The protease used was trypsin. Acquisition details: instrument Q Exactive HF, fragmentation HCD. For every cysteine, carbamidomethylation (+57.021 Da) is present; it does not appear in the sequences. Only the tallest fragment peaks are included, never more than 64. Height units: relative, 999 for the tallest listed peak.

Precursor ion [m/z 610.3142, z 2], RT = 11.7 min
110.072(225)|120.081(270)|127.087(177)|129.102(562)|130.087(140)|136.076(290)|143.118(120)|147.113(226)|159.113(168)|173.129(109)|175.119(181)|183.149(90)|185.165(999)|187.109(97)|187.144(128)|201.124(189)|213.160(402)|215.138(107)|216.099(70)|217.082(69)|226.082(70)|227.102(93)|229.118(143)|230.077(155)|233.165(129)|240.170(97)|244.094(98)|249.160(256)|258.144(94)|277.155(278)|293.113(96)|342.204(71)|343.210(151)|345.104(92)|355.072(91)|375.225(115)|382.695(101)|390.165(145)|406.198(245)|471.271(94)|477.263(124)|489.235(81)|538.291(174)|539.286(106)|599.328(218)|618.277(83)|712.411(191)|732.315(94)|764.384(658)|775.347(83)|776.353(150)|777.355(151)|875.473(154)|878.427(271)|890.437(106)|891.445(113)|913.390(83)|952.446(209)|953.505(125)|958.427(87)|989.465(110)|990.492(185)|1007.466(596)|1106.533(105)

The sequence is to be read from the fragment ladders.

Given a precursor m/z of 610.3142 and a charge of 2+, the neutral mass equals 1218.614 Da.

y series from the C-terminal end, starting value H2O + H+ (19.018):
y1 147.113: +128.095 = K
y3 375.225: +228.112 = a gap that could be D + L/I, or E + V, or M + P
y4 538.291: +163.066 = Y
y6 764.384: +226.093 = a gap that could be E + P
y7 878.427: +114.043 = N
y8 1007.466: +129.039 = E
y9 1106.533: +99.067 = V
Gap between the last y ion and the whole peptide (MH+): 113.09 = L/I

The b-ion series, read from the N-terminus, with a start of 1.007 (one proton):
b2 213.160: +212.153 = a gap that could be L/I + V
b3 342.204: +129.044 = E

These singly charged ions give only part of the sequence: LVEN<gap 226.093>Y<gap 228.112>K. I and L are not distinguished.

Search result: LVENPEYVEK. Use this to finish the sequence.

226.093: PE, 226.095 by calculation
228.112: VE, 228.111 by calculation
The whole peptide comes to 1218.613 Da, against 1218.614 measured.

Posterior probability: 99%
Peak identities:
129.102  y1-H2O
130.087  y1-NH3
136.076  imm Y
147.113  y1
185.165  a2
213.160  b2
258.144  y2-H2O
342.204  b3
375.225  y3
382.695  y6²⁺
390.165  int. PEY
489.235  int. PEYV
538.291  y4
618.277  int. PEYVE
764.384  y6
878.427  y7
989.465  y8-H2O
1007.466  y8
1106.533  y9